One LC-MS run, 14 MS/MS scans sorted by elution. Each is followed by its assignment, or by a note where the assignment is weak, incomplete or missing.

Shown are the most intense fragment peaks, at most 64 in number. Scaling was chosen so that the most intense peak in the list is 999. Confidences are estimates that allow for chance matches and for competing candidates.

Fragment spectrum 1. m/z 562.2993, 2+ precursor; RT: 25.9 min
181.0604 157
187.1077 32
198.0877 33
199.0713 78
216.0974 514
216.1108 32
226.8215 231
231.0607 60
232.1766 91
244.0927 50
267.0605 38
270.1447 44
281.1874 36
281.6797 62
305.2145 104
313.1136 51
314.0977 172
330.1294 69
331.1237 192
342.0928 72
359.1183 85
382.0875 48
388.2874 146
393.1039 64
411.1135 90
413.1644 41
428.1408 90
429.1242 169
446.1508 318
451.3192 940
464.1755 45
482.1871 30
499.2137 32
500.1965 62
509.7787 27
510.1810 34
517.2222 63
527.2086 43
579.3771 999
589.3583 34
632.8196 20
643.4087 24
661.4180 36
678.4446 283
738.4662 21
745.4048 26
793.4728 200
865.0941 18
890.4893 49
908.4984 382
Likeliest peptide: SQDDVQK(tmtpro)
How sure: 0.99
Ion assignments:
451.3192: y1
579.3771: y2
678.4446: y3
793.4728: y4
908.4984: y5
216.0974: b2
331.1237: b3
446.1508: b4
661.4180: y3-NH3
890.4893: y5-H2O
509.7787: y6-H2O++
198.0877: b2-H2O
199.0713: b2-NH3
313.1136: b3-H2O
314.0977: b3-NH3
428.1408: b4-H2O
429.1242: b4-NH3
527.2086: b5-H2O
231.0607: internal DD
244.0927: internal QD
330.1294: internal DDV
359.1183: internal QDD
305.2145: cleaved tag

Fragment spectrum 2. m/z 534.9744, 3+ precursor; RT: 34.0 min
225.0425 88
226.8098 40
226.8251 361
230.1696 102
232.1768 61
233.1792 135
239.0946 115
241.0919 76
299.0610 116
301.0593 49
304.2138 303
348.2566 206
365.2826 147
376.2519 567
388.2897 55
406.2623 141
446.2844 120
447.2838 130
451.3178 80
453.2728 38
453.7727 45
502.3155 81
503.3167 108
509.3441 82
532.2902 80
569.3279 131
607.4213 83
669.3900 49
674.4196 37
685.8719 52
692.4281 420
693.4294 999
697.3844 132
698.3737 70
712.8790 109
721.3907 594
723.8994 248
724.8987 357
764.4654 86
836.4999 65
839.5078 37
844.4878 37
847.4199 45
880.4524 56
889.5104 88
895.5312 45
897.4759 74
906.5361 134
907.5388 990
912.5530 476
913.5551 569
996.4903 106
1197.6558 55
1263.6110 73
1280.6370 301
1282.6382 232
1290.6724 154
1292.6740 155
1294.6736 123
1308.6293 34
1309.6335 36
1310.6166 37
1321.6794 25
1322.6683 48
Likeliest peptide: none found

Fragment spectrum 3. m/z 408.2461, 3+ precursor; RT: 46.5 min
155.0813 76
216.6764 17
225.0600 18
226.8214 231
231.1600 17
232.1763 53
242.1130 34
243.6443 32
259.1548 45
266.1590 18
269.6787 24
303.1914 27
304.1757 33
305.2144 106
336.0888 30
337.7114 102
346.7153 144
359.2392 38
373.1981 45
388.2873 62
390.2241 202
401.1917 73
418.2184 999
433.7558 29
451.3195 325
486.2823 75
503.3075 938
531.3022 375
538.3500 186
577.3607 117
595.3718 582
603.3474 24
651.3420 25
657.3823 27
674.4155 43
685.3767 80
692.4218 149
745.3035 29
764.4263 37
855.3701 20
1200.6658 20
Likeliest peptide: RFNIPGSK(tmtpro)
How sure: 0.99
Ion assignments:
451.3195: y1
538.3500: y2
269.6787: y2++
595.3718: y3
692.4218: y4
346.7153: y4++
304.1757: b2
418.2184: b3
531.3022: b4
685.3767: b6
577.3607: y3-H2O
674.4155: y4-H2O
337.7114: y4-H2O++
401.1917: b3-NH3
390.2241: a3
503.3075: a4
657.3823: a6
155.0813: internal PG
242.1130: internal PGS
305.2144: cleaved tag

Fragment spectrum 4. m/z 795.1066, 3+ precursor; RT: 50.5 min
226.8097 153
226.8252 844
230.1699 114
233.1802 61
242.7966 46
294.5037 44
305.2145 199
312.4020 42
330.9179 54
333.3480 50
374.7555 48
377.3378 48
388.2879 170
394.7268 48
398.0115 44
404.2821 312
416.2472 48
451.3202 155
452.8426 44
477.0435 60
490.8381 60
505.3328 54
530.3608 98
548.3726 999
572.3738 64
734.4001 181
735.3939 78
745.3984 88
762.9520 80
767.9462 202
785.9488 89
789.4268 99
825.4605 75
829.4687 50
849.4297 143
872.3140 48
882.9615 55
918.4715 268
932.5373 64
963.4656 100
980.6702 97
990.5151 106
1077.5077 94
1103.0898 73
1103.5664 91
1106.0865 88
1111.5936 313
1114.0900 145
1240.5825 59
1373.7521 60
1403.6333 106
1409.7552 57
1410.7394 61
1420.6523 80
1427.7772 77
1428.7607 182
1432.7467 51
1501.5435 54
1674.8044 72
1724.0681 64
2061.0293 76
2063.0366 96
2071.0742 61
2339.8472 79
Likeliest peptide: (tmtpro)-VTNDN(deam)NNYYK(tmtpro)PK(tmtpro)
How sure: 0.99
Ion assignments:
451.3202: y1
548.3726: y2
980.6702: y3
490.8381: y3++
572.3738: y4++
767.9462: y7++
825.4605: y8++
882.9615: y9++
990.5151: y11++
404.2821: b1
505.3328: b2
734.4001: b4
849.4297: b5
963.4656: b6
1077.5077: b7
1240.5825: b8
1403.6333: b9
918.4715: b10++
530.3608: y2-H2O
789.4268: precursor-NH3+++
305.2145: cleaved tag

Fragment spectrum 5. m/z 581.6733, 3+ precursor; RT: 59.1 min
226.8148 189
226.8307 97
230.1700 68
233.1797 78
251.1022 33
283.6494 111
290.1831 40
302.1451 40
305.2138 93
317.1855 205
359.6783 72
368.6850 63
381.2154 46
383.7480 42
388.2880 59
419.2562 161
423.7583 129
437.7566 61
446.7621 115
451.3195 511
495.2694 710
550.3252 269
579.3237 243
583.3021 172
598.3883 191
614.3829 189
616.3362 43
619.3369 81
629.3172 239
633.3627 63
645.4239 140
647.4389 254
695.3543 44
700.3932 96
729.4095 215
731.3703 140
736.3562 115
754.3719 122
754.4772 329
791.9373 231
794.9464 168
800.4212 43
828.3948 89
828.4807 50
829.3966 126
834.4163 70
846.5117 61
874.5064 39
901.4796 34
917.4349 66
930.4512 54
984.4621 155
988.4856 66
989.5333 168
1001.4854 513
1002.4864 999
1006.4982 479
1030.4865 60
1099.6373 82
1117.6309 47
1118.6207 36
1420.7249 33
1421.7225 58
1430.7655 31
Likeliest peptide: (tmtpro)-RGDAGLN(deam)GVFK(tmtpro)
How sure: 0.90
Ion assignments:
451.3195: y1
598.3883: y2
754.4772: y4
633.3627: b3
317.1855: b3++
381.2154: b5++
874.5064: b6
437.7566: b6++
989.5333: b7
495.2694: b7++
616.3362: b3-NH3
846.5117: a6
305.2138: cleaved tag

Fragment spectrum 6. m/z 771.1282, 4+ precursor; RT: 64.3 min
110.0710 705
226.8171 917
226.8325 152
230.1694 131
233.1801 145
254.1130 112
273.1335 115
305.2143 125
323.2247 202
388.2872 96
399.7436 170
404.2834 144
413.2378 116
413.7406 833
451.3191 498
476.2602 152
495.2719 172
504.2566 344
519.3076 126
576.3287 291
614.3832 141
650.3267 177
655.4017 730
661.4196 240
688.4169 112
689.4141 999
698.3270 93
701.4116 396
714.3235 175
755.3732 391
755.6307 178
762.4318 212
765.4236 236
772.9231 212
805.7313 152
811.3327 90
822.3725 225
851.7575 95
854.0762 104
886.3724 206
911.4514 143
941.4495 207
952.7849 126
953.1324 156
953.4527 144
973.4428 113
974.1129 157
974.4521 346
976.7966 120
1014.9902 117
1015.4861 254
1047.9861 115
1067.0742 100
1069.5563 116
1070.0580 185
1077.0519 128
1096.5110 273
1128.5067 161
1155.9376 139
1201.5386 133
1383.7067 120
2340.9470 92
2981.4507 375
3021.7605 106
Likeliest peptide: (tmtpro)-VDGLHYFSD(-h2o)NK(tmtpro)DVDGDQTYM(ox)R
How sure: 0.10
Close rivals: (tmtpro)-VDGLHYFSDNK(tmtpro)D(-h2o)VDGDQTYM(ox)R [0.10]; (tmtpro)-VDGLHYFSDNK(tmtpro)DVD(-h2o)GDQTYM(ox)R [0.10]; (tmtpro)-VDGLHYFS(-h2o)DNK(tmtpro)DVDGDQTYM(ox)R [0.05]; other [0.65]
Too few site-determining ions to place the modification firmly.
Ion assignments (first sequence):
714.3235: y5
886.3724: y7
973.4428: y14++
698.3270: y15+++
1128.5067: y16++
404.2834: b1
519.3076: b2
576.3287: b3
689.4141: b4
413.7406: b5++
495.2719: b6++
650.3267: y5-CH4SO
811.3327: y6-H2O
822.3725: y7-CH4SO
941.4495: y14-CH4SO++
1096.5110: y16-CH4SO++
661.4196: a4
762.4318: internal K(tmtpro)DVD
110.0710: immonium H
305.2143: cleaved tag

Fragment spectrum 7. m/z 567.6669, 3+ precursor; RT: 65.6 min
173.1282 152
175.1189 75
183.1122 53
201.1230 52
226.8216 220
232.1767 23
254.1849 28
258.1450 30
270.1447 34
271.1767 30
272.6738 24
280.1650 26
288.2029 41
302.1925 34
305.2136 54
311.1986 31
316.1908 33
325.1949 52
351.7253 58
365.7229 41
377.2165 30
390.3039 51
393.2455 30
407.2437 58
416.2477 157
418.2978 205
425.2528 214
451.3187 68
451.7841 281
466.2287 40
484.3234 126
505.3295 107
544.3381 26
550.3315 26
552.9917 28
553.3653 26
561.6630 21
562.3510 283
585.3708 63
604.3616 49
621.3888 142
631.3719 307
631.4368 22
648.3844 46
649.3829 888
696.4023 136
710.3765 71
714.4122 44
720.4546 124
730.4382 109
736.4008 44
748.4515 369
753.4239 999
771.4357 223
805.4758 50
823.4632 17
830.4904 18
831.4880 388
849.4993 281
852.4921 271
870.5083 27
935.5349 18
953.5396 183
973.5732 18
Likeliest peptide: none found

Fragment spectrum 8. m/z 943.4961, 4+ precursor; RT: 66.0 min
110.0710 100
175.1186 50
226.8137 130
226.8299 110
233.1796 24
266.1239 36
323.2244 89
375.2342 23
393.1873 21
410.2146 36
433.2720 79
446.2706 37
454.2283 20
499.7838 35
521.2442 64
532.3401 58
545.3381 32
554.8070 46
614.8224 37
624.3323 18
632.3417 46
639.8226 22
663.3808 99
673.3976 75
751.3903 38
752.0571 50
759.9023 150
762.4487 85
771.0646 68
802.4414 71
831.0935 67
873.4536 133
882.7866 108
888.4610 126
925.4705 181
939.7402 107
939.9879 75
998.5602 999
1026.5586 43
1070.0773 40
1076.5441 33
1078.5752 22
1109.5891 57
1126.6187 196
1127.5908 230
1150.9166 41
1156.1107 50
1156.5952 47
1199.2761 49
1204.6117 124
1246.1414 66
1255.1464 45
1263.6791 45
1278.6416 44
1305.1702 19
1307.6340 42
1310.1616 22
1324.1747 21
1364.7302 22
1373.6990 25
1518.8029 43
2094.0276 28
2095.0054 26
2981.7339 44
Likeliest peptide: (tmtpro)-QRQVM(ox)VYTHDSIGLGEDGPTHQPVEQVASLR selected as M+3
How sure: 0.80
Close rivals: (tmtpro)-QRQVMVYTH(ox)DSIGLGEDGPTHQPVEQVASLR selected as M+3 [0.05]; other [0.15]
Too few site-determining ions to place the modification firmly.
Ion assignments (first sequence):
175.1186: y1
375.2342: y3
446.2706: y4
545.3381: y5
673.3976: y6
802.4414: y7
998.5602: y9
499.7838: y9++
1126.6187: y10
1263.6791: y11
632.3417: y11++
1364.7302: y12
1518.8029: y14
759.9023: y14++
433.2720: b1
1109.5891: y10-NH3
554.8070: y10-H2O++
751.3903: y14-NH3++
266.1239: internal HQ
393.1873: internal GPTH
454.2283: internal QPVE
624.3323: internal PVEQVA
110.0710: immonium H

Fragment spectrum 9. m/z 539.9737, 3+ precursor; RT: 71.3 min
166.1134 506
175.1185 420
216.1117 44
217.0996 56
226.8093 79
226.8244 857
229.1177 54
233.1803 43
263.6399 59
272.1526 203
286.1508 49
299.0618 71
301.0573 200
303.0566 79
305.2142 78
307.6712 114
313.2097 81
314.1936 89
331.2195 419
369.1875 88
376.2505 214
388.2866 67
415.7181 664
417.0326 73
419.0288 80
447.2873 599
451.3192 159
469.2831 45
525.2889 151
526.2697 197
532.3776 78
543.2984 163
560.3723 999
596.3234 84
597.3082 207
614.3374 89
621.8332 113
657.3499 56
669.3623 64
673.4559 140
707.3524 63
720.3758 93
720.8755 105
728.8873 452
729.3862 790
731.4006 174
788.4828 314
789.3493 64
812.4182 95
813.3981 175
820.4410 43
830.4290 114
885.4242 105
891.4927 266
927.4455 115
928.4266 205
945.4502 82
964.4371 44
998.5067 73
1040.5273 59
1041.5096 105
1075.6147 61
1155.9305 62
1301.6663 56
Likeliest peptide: (tmtpro)-AALIDCLAPDRR
How sure: 0.99
Ion assignments:
175.1185: y1
331.2195: y2
166.1134: y2++
543.2984: y4
272.1526: y4++
614.3374: y5
307.6712: y5++
830.4290: y7
415.7181: y7++
945.4502: y8
621.8332: y11++
376.2505: b1
447.2873: b2
560.3723: b3
673.4559: b4
788.4828: b5
891.4927: b6
1075.6147: b8
313.2097: y2-H2O
314.1936: y2-NH3
525.2889: y4-H2O
526.2697: y4-NH3
263.6399: y4-NH3++
596.3234: y5-H2O
597.3082: y5-NH3
812.4182: y7-H2O
813.3981: y7-NH3
927.4455: y8-H2O
928.4266: y8-NH3
1040.5273: y9-H2O
1041.5096: y9-NH3
532.3776: a3
217.0996: internal CL
229.1177: internal ID
369.1875: internal PDR
305.2142: cleaved tag

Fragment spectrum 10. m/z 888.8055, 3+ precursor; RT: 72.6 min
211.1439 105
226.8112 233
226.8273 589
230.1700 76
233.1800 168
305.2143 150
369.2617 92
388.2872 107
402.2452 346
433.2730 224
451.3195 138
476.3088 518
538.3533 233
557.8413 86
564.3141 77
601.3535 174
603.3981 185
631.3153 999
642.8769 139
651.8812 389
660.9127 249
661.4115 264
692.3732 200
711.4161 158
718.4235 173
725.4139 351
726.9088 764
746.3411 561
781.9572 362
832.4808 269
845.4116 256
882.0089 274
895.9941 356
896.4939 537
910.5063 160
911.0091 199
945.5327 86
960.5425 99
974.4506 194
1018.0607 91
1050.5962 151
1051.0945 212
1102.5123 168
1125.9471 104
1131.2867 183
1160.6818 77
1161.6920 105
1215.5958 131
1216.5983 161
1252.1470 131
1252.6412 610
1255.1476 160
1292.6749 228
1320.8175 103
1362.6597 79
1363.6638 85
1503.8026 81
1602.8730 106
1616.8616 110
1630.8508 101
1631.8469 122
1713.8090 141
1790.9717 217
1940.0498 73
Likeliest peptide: (tmtpro)-K(tmtpro)VDYSTFLQEVN(deam)NDQVR
How sure: 0.98
Ion assignments:
402.2452: y3
631.3153: y5
746.3411: y6
845.4116: y7
974.4506: y8
1102.5123: y9
1215.5958: y10
1362.6597: y11
1713.8090: y14
369.2617: b1++
476.3088: b3++
557.8413: b4++
601.3535: b5++
651.8812: b6++
725.4139: b7++
781.9572: b8++
910.5063: b10++
642.8769: b6-H2O++
305.2143: cleaved tag
911.0091: b10++ M+1
1216.5983: y10 M+1
1363.6638: y11 M+1

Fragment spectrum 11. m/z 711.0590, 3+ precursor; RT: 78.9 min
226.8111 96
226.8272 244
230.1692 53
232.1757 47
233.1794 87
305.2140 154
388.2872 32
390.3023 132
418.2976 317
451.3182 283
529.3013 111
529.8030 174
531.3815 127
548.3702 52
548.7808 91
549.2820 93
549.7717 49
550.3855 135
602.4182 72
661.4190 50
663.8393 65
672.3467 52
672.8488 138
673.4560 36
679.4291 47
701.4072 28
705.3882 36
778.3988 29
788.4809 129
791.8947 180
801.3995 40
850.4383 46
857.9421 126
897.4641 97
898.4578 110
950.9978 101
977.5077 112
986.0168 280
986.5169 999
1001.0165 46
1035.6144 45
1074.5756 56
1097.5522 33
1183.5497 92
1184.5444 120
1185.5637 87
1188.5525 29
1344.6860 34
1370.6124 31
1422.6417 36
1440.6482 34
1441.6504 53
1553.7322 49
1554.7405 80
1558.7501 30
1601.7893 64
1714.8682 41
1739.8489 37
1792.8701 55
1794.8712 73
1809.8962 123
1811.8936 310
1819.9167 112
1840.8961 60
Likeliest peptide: (tmtpro)-IIAADNGDAWVEVK(tmtpro), carrying a sodium ion in place of a proton (+21.982 Da) at an undetermined site
How sure: 0.90
Ion assignments:
451.3182: y1
550.3855: y2
701.4072: y3
529.3013: y6++
672.3467: y9++
418.2976: b1
531.3815: b2
602.4182: b3
673.4560: b4
788.4809: b5
1074.5756: b8
663.8393: y9-NH3++
791.8947: y12-H2O++
390.3023: a1
705.3882: precursor-NH3+++
305.2140: cleaved tag

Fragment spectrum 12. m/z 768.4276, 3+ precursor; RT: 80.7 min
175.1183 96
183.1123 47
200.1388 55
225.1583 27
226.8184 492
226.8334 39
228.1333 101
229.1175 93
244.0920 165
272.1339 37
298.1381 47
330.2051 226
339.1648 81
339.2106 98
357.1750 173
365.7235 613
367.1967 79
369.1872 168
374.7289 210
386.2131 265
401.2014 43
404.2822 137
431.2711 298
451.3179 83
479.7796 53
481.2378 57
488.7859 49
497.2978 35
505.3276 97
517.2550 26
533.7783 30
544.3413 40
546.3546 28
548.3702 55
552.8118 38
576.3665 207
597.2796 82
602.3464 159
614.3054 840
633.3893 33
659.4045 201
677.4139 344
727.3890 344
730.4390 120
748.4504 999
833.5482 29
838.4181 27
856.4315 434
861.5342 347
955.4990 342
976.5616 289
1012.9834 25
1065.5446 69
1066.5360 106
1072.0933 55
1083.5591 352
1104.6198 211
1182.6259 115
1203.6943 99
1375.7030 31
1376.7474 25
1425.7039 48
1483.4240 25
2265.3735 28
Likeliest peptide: (tmtpro)-VTATAIDQVQVELP(ox)MPNR selected as M+1
How sure: 0.60
Close rivals: (tmtpro)-VTATAIDQVQVELPM(ox)PNR selected as M+1 [0.30]
Too few site-determining ions to place the modification firmly.
Ion assignments (first sequence):
175.1183: y1
386.2131: y3
517.2550: y4
404.2822: b1
505.3276: b2
576.3665: b3
677.4139: b4
748.4504: b5
861.5342: b6
976.5616: b7
1104.6198: b8
1203.6943: b9
272.1339: y2-NH3
369.1872: y3-NH3
659.4045: b4-H2O
730.4390: b5-H2O
548.3702: a3
357.1750: internal IDQ
401.2014: internal TAID

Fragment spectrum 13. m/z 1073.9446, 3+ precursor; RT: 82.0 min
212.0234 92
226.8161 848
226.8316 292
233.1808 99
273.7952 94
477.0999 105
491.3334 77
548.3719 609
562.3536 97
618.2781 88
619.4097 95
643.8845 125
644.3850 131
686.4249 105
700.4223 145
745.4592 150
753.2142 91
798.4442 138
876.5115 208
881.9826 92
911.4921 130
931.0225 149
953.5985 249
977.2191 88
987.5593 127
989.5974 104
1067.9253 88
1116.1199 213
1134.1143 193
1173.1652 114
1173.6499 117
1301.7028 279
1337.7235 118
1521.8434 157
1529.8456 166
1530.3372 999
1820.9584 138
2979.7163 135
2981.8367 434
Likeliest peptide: (tmtpro)-TK(tmtpro)DGIYLPEGGVIQEIGAEAPK(tmtpro) with a sodium ion in place of a proton (+21.982 Da) (unlocalised)
How sure: 0.40
Close rivals: other [0.60]
Ion assignments:
548.3719: y2
619.4097: y3
876.5115: y6
989.5974: y7
1820.9584: y15
1134.1143: y19++
953.5985: b3
562.3536: b5++
643.8845: b6++
700.4223: b7++
931.0225: b12++
987.5593: b13++
1116.1199: b15++
1067.9253: precursor-H2O+++
644.3850: b6++ M+1

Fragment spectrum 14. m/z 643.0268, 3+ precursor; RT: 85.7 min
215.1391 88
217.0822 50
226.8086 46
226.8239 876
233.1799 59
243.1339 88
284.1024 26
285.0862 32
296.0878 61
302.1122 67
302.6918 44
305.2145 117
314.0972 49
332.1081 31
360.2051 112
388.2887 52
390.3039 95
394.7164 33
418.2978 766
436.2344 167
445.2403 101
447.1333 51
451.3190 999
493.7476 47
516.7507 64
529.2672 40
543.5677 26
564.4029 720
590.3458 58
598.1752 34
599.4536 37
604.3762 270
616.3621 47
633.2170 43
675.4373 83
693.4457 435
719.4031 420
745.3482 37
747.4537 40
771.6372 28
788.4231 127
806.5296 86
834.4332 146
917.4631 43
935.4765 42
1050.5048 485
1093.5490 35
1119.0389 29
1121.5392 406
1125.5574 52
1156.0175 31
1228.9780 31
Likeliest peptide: (tmtpro)-IWDS(fo)TDALELK(tmtpro)
How sure: 0.70
Close rivals: (tmtpro)-IWDST(fo)DALELK(tmtpro) [0.20]
Too few site-determining ions to place the modification firmly.
Ion assignments (first sequence):
451.3190: y1
564.4029: y2
693.4457: y3
806.5296: y4
418.2978: b1
604.3762: b2
719.4031: b3
834.4332: b4
935.4765: b5
1050.5048: b6
1121.5392: b7
675.4373: y3-H2O
917.4631: b5-H2O
390.3039: a1
1093.5490: a7
215.1391: internal LE-CO
217.0822: internal S(fo)T
243.1339: internal LE
302.1122: internal WD
314.0972: internal DS(fo)T-H2O
332.1081: internal DS(fo)T
447.1333: internal DS(fo)TD
305.2145: cleaved tag

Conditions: Digested with trypsin. For these measurements the instrument was Orbitrap Fusion Lumos.